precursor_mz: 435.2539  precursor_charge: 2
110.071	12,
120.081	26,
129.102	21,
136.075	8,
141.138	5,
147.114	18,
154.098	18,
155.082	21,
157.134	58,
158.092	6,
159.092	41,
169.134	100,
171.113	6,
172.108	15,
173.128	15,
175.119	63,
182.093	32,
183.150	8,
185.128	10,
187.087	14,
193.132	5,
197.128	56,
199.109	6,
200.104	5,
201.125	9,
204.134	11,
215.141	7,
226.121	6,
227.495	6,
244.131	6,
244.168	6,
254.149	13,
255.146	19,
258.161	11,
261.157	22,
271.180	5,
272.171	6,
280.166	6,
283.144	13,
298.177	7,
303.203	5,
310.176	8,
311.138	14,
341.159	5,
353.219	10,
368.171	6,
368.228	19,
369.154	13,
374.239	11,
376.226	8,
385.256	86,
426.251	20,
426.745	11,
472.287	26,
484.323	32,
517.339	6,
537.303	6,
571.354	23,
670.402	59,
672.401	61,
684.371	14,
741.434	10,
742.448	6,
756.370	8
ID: QAWVPLR (0.99)
PTMs: none; Backbone bonds with an ion: 5 of 6; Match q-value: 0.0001; Observed mass: 868.493 Da; Residues the ladder does not order: P5-L6
Assignments: y1-NH3+ 158.092, W immonium 159.092, a2+ 172.108, y1+ 175.119, b2-H2O+ 182.093, b2+ 200.104, y2-NH3+ 271.180, b3-H2O+ 368.171, y3-NH3+ 368.228, b3-NH3+ 369.154, y3+ 385.256, precursor-H2O++ 426.251, precursor-NH3++ 426.745, y4+ 484.323, y5+ 670.402, y6+ 741.434

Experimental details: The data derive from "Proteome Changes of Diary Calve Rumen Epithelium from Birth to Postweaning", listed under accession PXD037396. Sample species: Bos taurus. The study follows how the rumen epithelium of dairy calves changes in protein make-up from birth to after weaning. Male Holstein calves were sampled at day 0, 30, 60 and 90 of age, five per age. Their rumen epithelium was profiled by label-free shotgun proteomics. Sample conditions: strain: Holstein; material: rumen epithelium. Protease used: trypsin. Instrument: Q Exactive HF, HCD.